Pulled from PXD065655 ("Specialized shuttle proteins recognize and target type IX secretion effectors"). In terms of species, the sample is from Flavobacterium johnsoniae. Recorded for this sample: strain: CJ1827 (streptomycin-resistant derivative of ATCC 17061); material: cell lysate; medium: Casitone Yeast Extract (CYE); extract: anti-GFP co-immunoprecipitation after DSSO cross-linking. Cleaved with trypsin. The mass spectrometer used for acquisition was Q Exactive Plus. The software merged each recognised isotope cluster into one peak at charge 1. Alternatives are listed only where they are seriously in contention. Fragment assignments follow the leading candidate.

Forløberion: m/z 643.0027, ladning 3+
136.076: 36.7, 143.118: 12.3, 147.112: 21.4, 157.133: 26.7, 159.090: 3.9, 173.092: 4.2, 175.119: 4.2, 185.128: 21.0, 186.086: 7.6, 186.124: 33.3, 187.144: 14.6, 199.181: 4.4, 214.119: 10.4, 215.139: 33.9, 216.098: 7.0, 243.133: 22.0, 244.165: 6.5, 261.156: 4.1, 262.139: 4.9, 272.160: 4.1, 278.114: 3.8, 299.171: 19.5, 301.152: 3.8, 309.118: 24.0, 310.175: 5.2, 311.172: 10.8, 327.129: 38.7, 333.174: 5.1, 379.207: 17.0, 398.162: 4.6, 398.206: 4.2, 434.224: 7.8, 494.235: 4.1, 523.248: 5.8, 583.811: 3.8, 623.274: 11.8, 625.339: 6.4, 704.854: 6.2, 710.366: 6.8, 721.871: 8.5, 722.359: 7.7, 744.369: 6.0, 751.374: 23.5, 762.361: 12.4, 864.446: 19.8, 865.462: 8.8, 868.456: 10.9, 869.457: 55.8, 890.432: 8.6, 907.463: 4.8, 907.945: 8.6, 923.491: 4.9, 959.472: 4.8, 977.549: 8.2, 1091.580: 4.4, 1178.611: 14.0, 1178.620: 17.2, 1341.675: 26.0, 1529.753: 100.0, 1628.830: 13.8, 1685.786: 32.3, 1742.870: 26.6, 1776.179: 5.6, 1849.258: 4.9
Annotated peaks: y13 (1529.753) | imm Y (136.076) | internal-NV-CO (186.124) | a2 (157.133) | y15 (1742.870) | y11 (1341.675) | y6 (751.374) | b2 (185.128) | y7 (864.446) | b3 (299.171) | y10 (1178.620) | y3 (379.207) | y14 (1628.830) | y5 (623.274) | internal-NV (214.119) | y12++ (721.871) | y8 (977.549) | internal-AN (186.086) | y16++ (907.463) | y9 (1091.580) | y1 (175.119) | y4 (494.235) | internal-NVS (301.152)
Candidate: LANVSTYSNLLKEDFGR (0.99)
Modifications: none
Precursor mass error: +0.8 ppm
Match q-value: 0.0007
Species: Flavobacterium johnsoniae
Neutral mass: 1925.986 Da
Order taken from the database: F15-G16